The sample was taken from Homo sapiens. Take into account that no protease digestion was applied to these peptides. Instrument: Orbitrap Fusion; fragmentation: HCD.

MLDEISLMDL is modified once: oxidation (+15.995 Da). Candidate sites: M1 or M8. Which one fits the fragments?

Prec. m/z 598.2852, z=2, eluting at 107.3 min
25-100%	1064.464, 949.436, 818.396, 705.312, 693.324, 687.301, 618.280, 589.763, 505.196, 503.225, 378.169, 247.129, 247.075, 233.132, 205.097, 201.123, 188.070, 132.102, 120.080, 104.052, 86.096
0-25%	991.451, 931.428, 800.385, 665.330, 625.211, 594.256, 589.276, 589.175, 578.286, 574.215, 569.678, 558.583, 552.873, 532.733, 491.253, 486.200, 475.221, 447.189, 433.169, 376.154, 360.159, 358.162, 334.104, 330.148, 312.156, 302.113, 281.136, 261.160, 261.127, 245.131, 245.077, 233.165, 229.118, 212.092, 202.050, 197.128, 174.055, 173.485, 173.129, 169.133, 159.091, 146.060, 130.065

The modification must be on M1, not on M8, to fit y3 at 378.169, b4 at 505.196 and b5 at 618.280. The modification is on M1: M[Oxidation]LDEISLMDL.

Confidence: 0.99
Ions assigned: immonium L/I (86.096); immonium M (104.052); y1 (132.102); int IS-CO (173.129); b2-CH4SO (197.128); int IS (201.123); y2-H2O (229.118); a2 (233.132); int DE (245.077); int LM (245.131); int MD (247.075); y2 (247.129); b2 (261.127); b3-CH4SO (312.156); int LDE (358.162); y3-H2O (360.159); b3 (376.154); y3 (378.169); int SLMD (447.189); y4 (491.253); b4 (505.196); y5 (578.286); p-H2O++ (589.276); b5 (618.280); b6-H2O (687.301); b6 (705.312); b7-H2O (800.385); b7 (818.396); b8-H2O (931.428); b8 (949.436); b9 (1064.464)